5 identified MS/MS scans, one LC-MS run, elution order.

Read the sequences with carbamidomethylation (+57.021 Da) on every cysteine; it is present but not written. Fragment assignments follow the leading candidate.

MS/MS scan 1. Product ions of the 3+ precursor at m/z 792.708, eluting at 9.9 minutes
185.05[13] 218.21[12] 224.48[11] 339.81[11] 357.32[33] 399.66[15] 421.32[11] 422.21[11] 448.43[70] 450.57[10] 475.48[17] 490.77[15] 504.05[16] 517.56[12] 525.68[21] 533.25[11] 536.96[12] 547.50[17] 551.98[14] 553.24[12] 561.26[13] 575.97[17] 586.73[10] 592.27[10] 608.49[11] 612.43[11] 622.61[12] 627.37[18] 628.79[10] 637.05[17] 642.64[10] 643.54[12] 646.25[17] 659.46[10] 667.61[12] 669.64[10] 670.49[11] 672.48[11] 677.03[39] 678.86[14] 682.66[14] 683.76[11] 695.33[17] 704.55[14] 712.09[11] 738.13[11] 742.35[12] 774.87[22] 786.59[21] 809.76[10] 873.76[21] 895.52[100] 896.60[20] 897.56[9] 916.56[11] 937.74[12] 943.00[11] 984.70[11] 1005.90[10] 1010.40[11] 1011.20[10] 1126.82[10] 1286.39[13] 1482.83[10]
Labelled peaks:
y2 218.21
y4 475.48
y5 612.43
y8 895.52
y8 2+ 448.43
y12 2+ 642.64
y18 2+ 1010.40
b3 357.32
b8 2+ 490.77
b10 2+ 575.97
b12 2+ 677.03
b9 2+ or y15 3+ 547.50
y8 13C 896.60
Top hit: EKVHENENIGTTEPGEHQEAK [0.99]
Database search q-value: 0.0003
Precursor neutral mass: 2375.102 Da

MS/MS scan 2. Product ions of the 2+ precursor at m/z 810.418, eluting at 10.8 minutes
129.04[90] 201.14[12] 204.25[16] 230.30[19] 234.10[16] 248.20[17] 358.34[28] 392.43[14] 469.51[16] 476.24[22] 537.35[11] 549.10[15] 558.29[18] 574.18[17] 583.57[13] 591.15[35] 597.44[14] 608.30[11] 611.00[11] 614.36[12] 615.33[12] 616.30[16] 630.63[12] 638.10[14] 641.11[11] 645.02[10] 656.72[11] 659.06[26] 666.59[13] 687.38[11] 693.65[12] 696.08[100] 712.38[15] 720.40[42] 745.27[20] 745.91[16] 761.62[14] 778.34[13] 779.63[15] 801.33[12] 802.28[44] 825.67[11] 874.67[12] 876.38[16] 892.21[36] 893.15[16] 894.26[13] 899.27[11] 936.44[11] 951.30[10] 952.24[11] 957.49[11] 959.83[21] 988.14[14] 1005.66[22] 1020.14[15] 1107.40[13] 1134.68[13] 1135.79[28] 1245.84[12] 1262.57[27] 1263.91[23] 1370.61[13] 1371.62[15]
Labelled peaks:
y2 234.10
y4 476.24
y8 876.38
y9 1005.66
y10 1134.68
y11 1262.57
b4 358.34
y1-H2O 129.04
b6-H2O 597.44
parent-H2O 2+ 801.33
parent-NH3 2+ 802.28
Top hit: AKTGQEESKANIESK [0.95]
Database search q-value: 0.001
Precursor neutral mass: 1618.821 Da

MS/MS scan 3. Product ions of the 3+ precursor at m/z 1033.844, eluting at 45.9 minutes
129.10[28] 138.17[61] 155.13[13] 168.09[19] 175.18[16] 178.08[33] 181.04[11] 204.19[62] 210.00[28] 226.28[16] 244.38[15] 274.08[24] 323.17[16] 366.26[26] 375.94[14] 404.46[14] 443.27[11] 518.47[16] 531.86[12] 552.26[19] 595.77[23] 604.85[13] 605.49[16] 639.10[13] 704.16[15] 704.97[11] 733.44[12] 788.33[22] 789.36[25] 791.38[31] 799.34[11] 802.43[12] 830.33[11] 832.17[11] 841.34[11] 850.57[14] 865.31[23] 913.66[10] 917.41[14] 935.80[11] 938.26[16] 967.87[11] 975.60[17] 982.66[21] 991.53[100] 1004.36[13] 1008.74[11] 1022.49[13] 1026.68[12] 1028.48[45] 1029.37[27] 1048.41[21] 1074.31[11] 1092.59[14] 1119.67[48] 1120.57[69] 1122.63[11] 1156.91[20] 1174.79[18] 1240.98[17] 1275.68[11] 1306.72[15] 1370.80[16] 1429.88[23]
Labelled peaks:
y1 175.18
y3 404.46
y6 733.44
y9 2+ 552.26
y10 2+ 595.77
y19 2+ 1026.68
y21 2+ 1156.91
y26 2+ 1429.88
b7 788.33
b9 1048.41
b10 1119.67
b8-H2O 917.41
Top hit: KLSENTDFLAPGVSSFTDSNQQESITKR [0.90]
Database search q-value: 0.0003
Precursor neutral mass: 3098.510 Da

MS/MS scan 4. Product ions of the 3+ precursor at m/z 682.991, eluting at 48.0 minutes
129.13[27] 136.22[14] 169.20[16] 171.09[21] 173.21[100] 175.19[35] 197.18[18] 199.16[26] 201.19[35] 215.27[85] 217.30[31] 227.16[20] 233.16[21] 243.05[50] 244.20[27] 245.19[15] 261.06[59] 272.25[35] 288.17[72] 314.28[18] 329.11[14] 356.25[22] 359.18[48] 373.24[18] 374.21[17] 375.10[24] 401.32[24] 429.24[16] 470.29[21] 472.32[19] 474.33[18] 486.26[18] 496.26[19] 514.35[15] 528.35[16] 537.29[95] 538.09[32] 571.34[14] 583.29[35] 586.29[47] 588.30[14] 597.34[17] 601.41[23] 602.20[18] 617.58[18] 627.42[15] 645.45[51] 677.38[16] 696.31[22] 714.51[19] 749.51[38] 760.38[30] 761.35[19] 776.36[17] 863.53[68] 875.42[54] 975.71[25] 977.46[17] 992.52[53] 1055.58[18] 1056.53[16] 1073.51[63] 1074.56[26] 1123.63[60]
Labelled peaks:
y1 175.19
y2 272.25
y3 373.24
y4 474.33
y5 588.30
y6 645.45
y7 760.38
y8 875.42
y10 1073.51
y10 2+ 537.29
b2 201.19
b3 288.17
b6 601.41
b7 714.51
y3-NH3 356.25
y5-NH3 571.34
b5-H2O 470.29
a2 173.21
parent-H2O 3+ 677.38
y7 13C 761.35
y10 13C 1074.56
Top hit: TVSEALLMEPTDDGNTTPR [0.99]
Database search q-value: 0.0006
Precursor neutral mass: 2045.951 Da

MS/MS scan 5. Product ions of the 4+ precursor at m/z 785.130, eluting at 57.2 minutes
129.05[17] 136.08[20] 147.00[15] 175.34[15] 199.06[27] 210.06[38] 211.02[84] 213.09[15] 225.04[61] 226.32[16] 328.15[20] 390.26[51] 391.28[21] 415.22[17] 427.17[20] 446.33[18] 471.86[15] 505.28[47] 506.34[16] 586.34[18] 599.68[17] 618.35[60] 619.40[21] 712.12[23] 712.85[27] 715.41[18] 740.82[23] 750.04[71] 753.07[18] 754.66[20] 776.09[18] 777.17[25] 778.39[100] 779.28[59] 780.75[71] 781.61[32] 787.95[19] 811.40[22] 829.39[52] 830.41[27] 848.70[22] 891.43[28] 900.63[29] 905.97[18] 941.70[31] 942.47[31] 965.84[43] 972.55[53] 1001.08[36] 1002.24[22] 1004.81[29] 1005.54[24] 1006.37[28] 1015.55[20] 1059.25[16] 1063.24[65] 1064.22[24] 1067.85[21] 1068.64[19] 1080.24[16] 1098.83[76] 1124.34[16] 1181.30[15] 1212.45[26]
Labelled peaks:
y3 390.26
y4 505.28
y5 618.35
y6 778.39
y7 891.43
y7 2+ 446.33
y14 2+ 905.97
y15 2+ 941.70
y16 2+ 1005.54
b2 225.04
b5 586.34
b6 715.41
b7 829.39
b7 2+ 415.22
b8 942.47
b8 2+ 471.86
b7-H2O 811.40
parent-H2O 4+ 780.75
imm Y 136.08
y4 13C 506.34
y5 13C 619.40
y6 13C 779.28
b7 13C 830.41
Top hit: HSTIFENLANKADRDQYELLCLDNTR isolated at M+1 [0.90]
Precursor neutral mass: 3136.491 Da (M+1 peak)

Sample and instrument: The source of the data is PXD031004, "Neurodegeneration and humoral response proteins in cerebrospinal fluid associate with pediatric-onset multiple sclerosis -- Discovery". The origin of the sample is Homo sapiens. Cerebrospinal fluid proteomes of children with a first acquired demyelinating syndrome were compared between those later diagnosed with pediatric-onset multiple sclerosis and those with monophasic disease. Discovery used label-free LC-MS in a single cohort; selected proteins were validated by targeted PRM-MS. The sample: material: cerebrospinal fluid; time: first demyelinating attack. Proteolytic enzyme: trypsin. Tandem mass spectra were obtained on Orbitrap Fusion. Fragments were measured at unit resolution, so match them within 0.5 m/z.